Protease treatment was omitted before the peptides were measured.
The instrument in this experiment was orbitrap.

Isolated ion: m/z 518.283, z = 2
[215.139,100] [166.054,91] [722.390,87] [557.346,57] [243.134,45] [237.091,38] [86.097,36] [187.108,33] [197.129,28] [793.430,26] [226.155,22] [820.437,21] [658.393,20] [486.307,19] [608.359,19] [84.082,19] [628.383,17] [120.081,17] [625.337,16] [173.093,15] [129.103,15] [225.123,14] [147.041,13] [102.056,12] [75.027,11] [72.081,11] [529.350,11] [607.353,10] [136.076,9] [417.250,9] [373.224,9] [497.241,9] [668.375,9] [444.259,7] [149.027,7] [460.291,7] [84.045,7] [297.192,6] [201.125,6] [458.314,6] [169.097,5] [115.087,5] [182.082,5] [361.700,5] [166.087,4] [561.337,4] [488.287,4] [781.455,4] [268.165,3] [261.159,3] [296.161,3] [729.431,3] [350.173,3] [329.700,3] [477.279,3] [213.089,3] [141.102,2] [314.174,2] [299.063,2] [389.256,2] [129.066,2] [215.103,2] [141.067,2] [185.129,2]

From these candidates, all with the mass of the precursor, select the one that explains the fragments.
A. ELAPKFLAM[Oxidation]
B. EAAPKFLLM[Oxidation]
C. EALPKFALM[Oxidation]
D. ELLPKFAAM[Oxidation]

A, that is, ELAPKFLAM[Oxidation]. Count of matched b and y ions: 10 for A, 1 for B, 7 for C and 4 for D.

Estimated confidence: 99%
Annotation:
| m/z | ion |
|---|---|
| 84.045 | imm E-H2O |
| 84.082 | imm K-NH3 |
| 86.097 | imm L/I |
| 102.056 | a1 |
| 120.081 | imm F |
| 141.102 | int AP-CO |
| 166.054 | y1 |
| 169.097 | int AP |
| 173.093 | y2-CH4SO |
| 185.129 | int LA |
| 215.139 | a2 |
| 225.123 | b2-H2O |
| 226.155 | int PK |
| 237.091 | y2 |
| 243.134 | b2 |
| 261.159 | b5-H2O^2 |
| 296.161 | b3-H2O |
| 297.192 | int APK |
| 314.174 | b3 |
| 329.700 | y6-CH4SO^2 |
| 350.173 | y3 |
| 361.700 | y6^2 |
| 373.224 | int PKF |
| 389.256 | int KFL |
| 444.259 | int APKF |
| 460.291 | int KFLA |
| 486.307 | int PKFL |
| 497.241 | y4 |
| 557.346 | int PKFLA |
| 561.337 | y5-CH4SO |
| 625.337 | y5 |
| 658.393 | y6-CH4SO |
| 668.375 | b6-H2O |
| 722.390 | y6 |
| 729.431 | y7-CH4SO |
| 781.455 | b7-H2O |
| 793.430 | y7 |